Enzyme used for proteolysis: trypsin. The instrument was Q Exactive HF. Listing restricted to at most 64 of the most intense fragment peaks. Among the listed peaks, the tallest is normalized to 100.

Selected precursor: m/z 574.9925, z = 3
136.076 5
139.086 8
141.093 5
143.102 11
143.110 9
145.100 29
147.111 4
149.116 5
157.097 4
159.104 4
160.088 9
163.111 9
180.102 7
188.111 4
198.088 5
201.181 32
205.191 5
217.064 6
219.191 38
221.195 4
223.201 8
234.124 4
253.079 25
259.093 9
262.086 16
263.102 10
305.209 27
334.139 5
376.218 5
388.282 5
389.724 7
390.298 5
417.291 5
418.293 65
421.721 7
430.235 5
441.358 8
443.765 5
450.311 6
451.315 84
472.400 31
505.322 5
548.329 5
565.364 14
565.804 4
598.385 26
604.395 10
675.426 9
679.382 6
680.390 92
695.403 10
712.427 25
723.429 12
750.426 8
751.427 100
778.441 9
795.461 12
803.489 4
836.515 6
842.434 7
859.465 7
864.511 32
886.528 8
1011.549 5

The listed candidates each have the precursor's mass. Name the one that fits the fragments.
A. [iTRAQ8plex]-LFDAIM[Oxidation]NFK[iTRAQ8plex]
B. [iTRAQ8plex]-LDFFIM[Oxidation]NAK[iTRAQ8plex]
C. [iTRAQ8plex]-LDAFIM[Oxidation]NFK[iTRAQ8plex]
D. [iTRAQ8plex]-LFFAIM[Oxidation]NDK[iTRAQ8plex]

It is A, [iTRAQ8plex]-LFDAIM[Oxidation]NFK[iTRAQ8plex].

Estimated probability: 99%
Fragment assignments: 751.427 b4, 680.390 b3, 451.315 y1, 418.293 b1, 864.511 b5, 305.209 tag ion, 598.385 y2, 712.427 y3, 262.086 internal M[Oxidation]N, 565.364 b2, 723.429 a4, 795.461 y4-64, 263.102 internal FD, 695.403 y3-17, 859.465 y4, 421.721 y4-17(2+), 842.434 y4-17, 836.515 a5, 1011.549 b6, 334.139 internal FDA, 390.298 a1, 430.235 y4(2+)